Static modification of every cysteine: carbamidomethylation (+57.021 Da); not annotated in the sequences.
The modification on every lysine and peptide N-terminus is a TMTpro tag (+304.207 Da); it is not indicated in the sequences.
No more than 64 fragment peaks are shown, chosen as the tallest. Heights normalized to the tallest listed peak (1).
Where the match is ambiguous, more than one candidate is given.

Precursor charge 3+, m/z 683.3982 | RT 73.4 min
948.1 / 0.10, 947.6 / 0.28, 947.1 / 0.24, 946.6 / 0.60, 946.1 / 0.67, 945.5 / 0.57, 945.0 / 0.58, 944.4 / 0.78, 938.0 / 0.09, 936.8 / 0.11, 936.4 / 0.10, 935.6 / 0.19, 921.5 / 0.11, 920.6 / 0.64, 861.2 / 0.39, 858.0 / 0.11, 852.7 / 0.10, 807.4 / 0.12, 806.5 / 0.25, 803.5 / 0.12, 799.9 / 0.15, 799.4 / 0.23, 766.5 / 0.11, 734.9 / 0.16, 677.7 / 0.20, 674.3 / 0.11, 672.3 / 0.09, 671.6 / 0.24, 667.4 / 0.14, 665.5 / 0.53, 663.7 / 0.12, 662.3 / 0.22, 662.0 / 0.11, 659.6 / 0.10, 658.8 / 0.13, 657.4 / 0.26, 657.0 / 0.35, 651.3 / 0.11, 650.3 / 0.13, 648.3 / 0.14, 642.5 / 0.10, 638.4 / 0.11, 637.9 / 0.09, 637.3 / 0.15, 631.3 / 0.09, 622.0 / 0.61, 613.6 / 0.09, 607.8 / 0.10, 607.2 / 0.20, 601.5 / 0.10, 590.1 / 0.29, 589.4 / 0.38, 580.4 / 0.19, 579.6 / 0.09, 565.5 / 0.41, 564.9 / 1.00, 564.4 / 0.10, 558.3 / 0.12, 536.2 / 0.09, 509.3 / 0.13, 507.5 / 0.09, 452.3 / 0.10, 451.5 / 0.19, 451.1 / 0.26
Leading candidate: YKIDNPEEK
Confidence: 90%
Formula: C74[13C]21H153N15[15N]6O27
Theoretical neutral mass: 2047.1771 Da
Error: -2.1 ppm
Matched intensity: 23%
Precursor neutral mass: 2047.173 Da
Residues the ladder does not order: Y1-I3, P6-E7
Annotation: 451.5 [y1] | 507.5 [b3++] | 564.9 [b4++] | 580.4 [y2] | 622.0 [b5++] | 677.7 [parent-H2O+++] | 806.5 [y4] | 807.4 [y4 iso1] | 920.6 [y5] | 921.5 [y5 iso1]

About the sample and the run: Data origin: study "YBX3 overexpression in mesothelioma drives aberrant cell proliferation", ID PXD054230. In terms of species, the sample is from Homo sapiens. Sample conditions: material: cultured cells; extract: OOPS interface (RNA-bound proteins); mixed conditions: mesothelioma patient-derived cell lines 7T, 8T, 13T and healthy primary control cells. Peptides were produced with trypsin as the protease. Acquisition: CID on Orbitrap Fusion Lumos. MS2 resolution: low (0.5 m/z tolerance).